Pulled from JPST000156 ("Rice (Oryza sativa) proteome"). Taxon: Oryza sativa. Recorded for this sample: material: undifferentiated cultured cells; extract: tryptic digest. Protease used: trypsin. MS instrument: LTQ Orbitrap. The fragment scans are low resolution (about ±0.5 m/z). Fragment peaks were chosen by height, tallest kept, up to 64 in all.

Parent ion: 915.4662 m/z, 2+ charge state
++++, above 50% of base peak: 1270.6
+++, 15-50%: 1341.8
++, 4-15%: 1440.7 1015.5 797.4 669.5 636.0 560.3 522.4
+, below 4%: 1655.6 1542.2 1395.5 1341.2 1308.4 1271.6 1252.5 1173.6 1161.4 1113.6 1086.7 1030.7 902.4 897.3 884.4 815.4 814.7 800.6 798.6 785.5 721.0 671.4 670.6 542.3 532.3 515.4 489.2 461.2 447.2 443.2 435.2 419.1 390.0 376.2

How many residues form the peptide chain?
Residues: 16.

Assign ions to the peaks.
y3 at 435.2, a4 at 461.2, b4 at 489.2, y4 at 522.4, a5 at 532.3, b5-H2O at 542.3, b5 at 560.3, y11(2+) at 636.0, y5 at 669.5, y5 isotope at 670.6, y12(2+) at 671.4, y14(2+) at 785.5, b8-H2O at 797.4, b8-H2O isotope at 798.6, y6 at 800.6, b8 at 815.4, b9-H2O at 884.4, b9 at 902.4, y8 at 1015.5, y9 at 1086.7, b11 at 1161.4, y11-H2O at 1252.5, y11 at 1270.6, y11 isotope at 1271.6, b12 at 1308.4, y12 at 1341.8, b13 at 1395.5, y13 at 1440.7, b15 at 1655.6

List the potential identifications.
IFEVAPSASQMFSFLR
ID confidence: confident
Other candidates: nothing close

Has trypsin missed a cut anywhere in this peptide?
Zero.